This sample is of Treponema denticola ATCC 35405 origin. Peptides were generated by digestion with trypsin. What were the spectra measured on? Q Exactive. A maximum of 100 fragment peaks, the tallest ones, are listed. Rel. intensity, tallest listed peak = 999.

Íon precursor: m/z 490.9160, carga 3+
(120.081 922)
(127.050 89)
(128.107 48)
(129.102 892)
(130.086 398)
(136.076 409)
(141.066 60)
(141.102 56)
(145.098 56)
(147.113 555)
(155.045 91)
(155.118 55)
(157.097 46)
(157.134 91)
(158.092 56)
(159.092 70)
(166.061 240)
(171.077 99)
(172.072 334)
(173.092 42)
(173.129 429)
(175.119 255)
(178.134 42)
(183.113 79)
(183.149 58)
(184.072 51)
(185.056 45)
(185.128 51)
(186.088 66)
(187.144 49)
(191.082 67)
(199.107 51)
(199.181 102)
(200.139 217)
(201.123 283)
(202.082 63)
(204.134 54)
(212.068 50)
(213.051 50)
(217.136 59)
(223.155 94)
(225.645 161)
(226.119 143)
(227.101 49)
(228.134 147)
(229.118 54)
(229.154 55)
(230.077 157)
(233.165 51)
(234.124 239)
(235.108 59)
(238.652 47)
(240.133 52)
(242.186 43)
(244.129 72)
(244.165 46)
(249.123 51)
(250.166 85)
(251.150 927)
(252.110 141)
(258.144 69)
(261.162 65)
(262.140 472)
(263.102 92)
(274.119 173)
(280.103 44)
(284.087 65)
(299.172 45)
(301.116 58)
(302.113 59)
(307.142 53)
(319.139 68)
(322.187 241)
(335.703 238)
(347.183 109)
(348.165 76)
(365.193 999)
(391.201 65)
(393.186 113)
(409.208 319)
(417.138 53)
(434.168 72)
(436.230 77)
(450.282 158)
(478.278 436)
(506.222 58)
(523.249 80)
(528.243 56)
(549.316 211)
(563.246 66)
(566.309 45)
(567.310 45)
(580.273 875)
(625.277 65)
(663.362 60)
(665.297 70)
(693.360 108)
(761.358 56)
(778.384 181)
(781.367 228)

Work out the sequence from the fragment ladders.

The precursor has m/z 490.9160 and charge 3+, which gives a neutral mass of 1469.726 Da.

y-ion series, C-terminus onward, starting at 19.018 (water plus a proton):
y1 147.113: +128.095 = K
y2 262.140: +115.027 = D
y3 409.208: +147.068 = F
y4 523.249: +114.041 = N
y5 580.273: +57.024 = G
y6 693.360: +113.087 = L/I
From the last y ion up to MH+: 777.37 = a stretch that the mass alone does not identify

b series (read from the N-terminus; start 1.007, a proton):
b2 251.150: +250.143 = a gap that fits H + L/I (order open)
b3 365.193: +114.043 = N
b4 478.278: +113.085 = L/I
b5 549.316: +71.038 = A
b6 663.362: +114.046 = N
b7 778.384: +115.022 = D

Combined: {250.143}NLANDLGNFDK. These steps give only the mass of each gap. Any L could be I.

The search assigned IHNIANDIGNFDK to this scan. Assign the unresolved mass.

IH weighs 250.143, for the gap of 250.143.
Calculated mass 1469.726 Da; observed 1469.726 Da.

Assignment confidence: 0.99
Peak labels:
m/z 147.113: y1
m/z 262.140: y2
m/z 409.208: y3
m/z 523.249: y4
m/z 580.273: y5
m/z 693.360: y6
m/z 347.183: y6 2+
m/z 251.150: b2
m/z 365.193: b3
m/z 478.278: b4
m/z 549.316: b5
m/z 663.362: b6
m/z 778.384: b7
m/z 129.102: y1-H2O
m/z 130.086: y1-NH3
m/z 244.129: y2-H2O
m/z 391.201: y3-H2O
m/z 506.222: y4-NH3
m/z 563.246: y5-NH3
m/z 348.165: b3-NH3
m/z 761.358: b7-NH3
m/z 223.155: a2
m/z 450.282: a4
m/z 157.134: IA-CO internal
m/z 158.092: AN-CO internal
m/z 172.072: GN internal
m/z 185.128: IA internal
m/z 186.088: AN internal
m/z 200.139: NI-CO internal
m/z 201.123: DI-CO internal
m/z 202.082: ND-CO internal
m/z 228.134: NI internal
m/z 229.118: DI internal
m/z 230.077: ND internal
m/z 235.108: FD-CO internal
m/z 252.110: HN internal
m/z 263.102: FD internal
m/z 299.172: NIA internal
m/z 301.116: AND internal
m/z 319.139: GNF internal
m/z 434.168: GNFD internal
m/z 436.230: HNIA internal
m/z 120.081: imm(F)